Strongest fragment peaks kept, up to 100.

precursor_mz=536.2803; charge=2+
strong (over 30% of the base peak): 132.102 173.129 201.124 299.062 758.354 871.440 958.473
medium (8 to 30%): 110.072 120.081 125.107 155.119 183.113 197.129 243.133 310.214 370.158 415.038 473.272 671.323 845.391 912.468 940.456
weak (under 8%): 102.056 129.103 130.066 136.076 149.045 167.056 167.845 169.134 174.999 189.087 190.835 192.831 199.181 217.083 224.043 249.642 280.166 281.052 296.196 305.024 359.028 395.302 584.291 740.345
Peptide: LSLSSTISEL plus a sodium ion in place of a proton (+21.982 Da), site not determined
Conf.: 90%
Annotation: 132.102: y1 +L, 370.158: y3 +SE(+21.98), 584.291: y5 +TI, 671.323: y6 +S, 758.354: y7 +S, 871.440: y8 +L, 958.473: y9 +S, 201.124: b2 +LS, 940.456: b9, 740.345: y7-18, 183.113: b2-18, 296.196: b3-18, 173.129: a2, 912.468: a9, 189.087: internal ST

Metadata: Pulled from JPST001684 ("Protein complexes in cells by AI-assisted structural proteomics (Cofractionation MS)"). Species of origin: Bacillus subtilis subsp. subtilis str. 168. Sample details: strain: 168. enzyme=trypsin. Source instrument: Q Exactive.